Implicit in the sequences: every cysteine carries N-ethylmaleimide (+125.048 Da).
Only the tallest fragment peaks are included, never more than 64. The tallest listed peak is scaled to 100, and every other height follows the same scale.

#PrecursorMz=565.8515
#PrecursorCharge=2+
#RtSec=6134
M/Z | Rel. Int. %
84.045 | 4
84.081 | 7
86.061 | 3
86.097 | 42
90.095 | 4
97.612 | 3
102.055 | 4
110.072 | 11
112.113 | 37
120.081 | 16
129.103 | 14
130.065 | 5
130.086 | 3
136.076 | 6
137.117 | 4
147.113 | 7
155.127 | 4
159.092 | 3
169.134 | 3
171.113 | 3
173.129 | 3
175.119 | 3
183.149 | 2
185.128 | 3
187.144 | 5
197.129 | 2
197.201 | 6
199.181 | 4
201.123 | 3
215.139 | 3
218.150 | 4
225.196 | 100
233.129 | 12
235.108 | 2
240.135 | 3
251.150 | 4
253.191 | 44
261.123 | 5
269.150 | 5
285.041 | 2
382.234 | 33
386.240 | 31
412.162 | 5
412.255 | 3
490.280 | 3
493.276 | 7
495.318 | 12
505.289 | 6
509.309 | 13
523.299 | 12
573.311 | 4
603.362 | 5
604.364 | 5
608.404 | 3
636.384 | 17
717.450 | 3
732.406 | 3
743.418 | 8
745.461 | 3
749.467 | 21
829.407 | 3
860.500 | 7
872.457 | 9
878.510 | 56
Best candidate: [+26.0157]-LLEIIHPAAK
How sure: 0.45
Labelled peaks:
* 147.113 = y1
* 218.150 = y2
* 386.240 = y4
* 523.299 = y5
* 636.384 = y6
* 749.467 = y7
* 878.510 = y8
* 253.191 = b2
* 382.234 = b3
* 495.318 = b4
* 608.404 = b5
* 745.461 = b6
* 129.103 = y1-H2O
* 130.086 = y1-NH3
* 201.123 = y2-NH3
* 860.500 = y8-H2O
* 112.113 = a1
* 225.196 = a2
* 240.135 = PAA internal
* 251.150 = IH internal
* 493.276 = EIIH internal
* 84.045 = immonium E-H2O
* 84.081 = immonium K-NH3
* 86.097 = immonium L/I
* 102.055 = immonium E
* 110.072 = immonium H

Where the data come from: organism=Drosophila melanogaster. The sample was digested using trypsin. Spectra were recorded on Q Exactive Plus using HCD fragmentation.